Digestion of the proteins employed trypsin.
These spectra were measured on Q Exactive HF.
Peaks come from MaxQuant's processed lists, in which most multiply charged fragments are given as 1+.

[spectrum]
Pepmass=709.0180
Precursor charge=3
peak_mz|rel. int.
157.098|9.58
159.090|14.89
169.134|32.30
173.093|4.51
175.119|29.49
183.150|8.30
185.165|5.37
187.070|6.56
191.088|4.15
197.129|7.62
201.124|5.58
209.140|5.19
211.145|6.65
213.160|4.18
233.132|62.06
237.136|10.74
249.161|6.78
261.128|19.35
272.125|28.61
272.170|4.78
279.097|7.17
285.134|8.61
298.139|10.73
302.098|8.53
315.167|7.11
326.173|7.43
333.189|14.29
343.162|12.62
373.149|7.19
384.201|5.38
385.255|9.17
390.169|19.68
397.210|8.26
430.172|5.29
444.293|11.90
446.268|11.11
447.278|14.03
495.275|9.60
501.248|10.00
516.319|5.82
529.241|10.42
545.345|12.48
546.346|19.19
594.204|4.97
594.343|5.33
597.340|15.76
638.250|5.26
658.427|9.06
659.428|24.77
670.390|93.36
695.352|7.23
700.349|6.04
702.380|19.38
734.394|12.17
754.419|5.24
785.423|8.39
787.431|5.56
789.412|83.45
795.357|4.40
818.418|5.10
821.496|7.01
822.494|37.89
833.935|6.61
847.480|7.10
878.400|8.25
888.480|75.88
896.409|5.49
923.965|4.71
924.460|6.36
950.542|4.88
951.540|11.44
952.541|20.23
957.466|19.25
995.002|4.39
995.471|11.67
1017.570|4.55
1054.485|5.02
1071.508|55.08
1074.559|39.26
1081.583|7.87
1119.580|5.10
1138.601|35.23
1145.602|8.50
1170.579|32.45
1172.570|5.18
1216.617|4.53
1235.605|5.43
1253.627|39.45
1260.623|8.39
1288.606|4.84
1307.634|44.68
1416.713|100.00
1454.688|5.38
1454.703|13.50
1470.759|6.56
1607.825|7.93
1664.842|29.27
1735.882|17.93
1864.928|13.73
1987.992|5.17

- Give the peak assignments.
  175.12,y1
197.13,b2-CH4SO
233.13,a2
261.13,b2
298.14,internal-EAP
326.17,b3-CH4SO
384.20,y7-H2O++
390.17,b3
397.21,b4-CH4SO
444.29,y4
495.28,internal-PIFH
594.34,internal-PIFHV
670.39,y6
754.42,b7-CH4SO
785.42,y7
818.42,b7
923.97,y17-H2O++
924.46,y17-NH3++
957.47,y9
1054.49,y10-NH3
1071.51,y10
1170.58,y11
1307.63,y12
1454.70,y13
1664.84,y15
1735.88,y16
1864.93,y17

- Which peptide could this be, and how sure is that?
  M[Oxidation]IEAPIFHVNGDDPEAVVR
Estimated confidence: near certain
Runners-up: -

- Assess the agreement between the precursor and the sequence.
  The calculated m/z is 709.0176, so the error is +0.6 ppm.

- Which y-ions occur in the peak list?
  y1, y4, y6, y7, y9, y10, y11, y12, y13, y15, y16 and y17.